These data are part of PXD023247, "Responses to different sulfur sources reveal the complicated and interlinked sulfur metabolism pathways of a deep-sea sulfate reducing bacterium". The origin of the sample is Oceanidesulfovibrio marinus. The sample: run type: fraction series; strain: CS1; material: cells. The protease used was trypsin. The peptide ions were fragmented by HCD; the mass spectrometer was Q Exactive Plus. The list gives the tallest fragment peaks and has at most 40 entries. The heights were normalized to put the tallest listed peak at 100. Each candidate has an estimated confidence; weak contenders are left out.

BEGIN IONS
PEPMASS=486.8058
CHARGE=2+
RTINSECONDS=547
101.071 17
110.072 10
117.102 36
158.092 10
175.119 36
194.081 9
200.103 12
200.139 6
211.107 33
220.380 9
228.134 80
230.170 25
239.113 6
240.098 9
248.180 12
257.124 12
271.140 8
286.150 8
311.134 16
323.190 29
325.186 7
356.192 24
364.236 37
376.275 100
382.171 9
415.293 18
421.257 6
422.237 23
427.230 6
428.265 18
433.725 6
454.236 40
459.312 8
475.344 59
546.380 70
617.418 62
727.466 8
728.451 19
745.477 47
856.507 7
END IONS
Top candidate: VQQAAVK(tmt)
Probability correct: 0.99
Molecular formula: C40[13C]4H78N11[15N]O12
Mass error: +0.4 ppm
Matched intensity: 62%
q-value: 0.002
Organism: Oceanidesulfovibrio marinus
Order not fixed by the main ion series: V1-Q2
Labelled peaks: 376.275 is y1 | 228.134 is b2 | 546.380 is y3 | 617.418 is y4 | 475.344 is y2 | 745.477 is y5 | 211.107 is b2-NH3 | 230.170 is whole tag | 356.192 is b3 | 728.451 is y5-NH3 | 101.071 is Q immonium | 200.103 is int QA | 257.124 is int QQ | 271.140 is int QAA | 856.507 is y6-NH3 | 427.230 is b4 | 200.139 is a2